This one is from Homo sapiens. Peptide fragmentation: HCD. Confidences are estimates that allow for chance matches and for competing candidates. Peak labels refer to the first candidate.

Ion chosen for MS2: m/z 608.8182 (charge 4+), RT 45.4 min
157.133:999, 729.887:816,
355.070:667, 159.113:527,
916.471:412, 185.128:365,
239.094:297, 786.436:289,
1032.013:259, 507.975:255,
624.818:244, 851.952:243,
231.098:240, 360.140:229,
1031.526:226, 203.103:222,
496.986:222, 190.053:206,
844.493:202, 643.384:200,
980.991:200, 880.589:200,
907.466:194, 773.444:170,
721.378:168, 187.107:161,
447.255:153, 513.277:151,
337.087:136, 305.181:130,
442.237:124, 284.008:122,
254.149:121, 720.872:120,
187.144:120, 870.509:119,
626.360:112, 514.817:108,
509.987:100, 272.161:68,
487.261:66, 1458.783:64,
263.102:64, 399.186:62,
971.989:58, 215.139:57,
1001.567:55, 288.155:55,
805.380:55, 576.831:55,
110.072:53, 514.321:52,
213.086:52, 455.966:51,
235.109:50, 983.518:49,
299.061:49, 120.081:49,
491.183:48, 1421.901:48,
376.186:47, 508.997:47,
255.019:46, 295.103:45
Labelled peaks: [(305.181, "y3 +TGK"), (442.237, "y4 +H"), (513.277, "y5 +A"), (626.360, "y6 +L"), (983.518, "y9 +DEL"), (624.818, "y11^2 +HQ"), (1458.783, "y13 +PI"), (729.887, "y13^2"), (786.436, "y14^2 +L"), (851.952, "y15^2 +M"), (916.471, "y16^2 +E"), (980.991, "y17^2 +E"), (1031.526, "y18^2 +T"), (185.128, "b2 +AI"), (272.161, "b3 +S"), (187.107, "y2-NH3"), (288.155, "y3-NH3"), (720.872, "y13-H2O^2"), (721.378, "y13-NH3^2"), (907.466, "y16-H2O^2"), (971.989, "y17-H2O^2"), (254.149, "b3-H2O"), (157.133, "a2"), (203.103, "int TE-CO"), (213.086, "int TE-H2O"), (231.098, "int TE"), (360.140, "int TEE"), (491.183, "int TEEM"), (110.072, "immonium H")]
Likeliest peptide: AISVTEEMLPIHQDELLAHTGK
ID confidence: 0.99
Mods: none | Chemical formula: C106H174N28O35S | Precursor mass error: +0.8 ppm | Intensity explained: 56% | From protein: Melanoma-associated antigen E2 (MAGEE2, Q8TD90) | Location: 322-343 | Protein's organism: Homo sapiens